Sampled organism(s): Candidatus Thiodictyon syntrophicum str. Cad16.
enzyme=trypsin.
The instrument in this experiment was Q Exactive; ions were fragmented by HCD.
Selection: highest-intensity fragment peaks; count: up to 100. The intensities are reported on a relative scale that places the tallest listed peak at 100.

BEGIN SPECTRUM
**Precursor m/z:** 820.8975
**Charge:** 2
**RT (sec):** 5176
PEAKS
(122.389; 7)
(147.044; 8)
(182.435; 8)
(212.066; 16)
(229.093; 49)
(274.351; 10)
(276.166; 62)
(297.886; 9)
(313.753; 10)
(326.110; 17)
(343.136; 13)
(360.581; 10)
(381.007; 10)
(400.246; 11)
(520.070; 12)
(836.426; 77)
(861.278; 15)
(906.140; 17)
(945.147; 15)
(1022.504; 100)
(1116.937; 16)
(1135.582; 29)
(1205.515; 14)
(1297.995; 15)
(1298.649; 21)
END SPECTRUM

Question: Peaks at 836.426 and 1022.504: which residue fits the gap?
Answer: Measured gap 186.078 versus residue mass 186.079: a match to tryptophan (W).

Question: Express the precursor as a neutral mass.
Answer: 1639.780 Da. Working: subtract the proton mass 1.00728 from the m/z, then multiply by 2.

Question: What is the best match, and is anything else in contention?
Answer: NNNYLWAFNLDTR
Chance of being right: 0.99

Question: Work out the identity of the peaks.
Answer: 276.17 (y2 +TR); 836.43 (y7); 1022.50 (y8 +W); 1135.58 (y9 +L); 1298.65 (y10 +Y); 229.09 (b2 +NN); 343.14 (b3 +N); 212.07 (b2-NH3); 326.11 (b3-NH3)

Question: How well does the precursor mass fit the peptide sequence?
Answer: The mass error is +3.7 ppm, as the calculated m/z is 820.8944.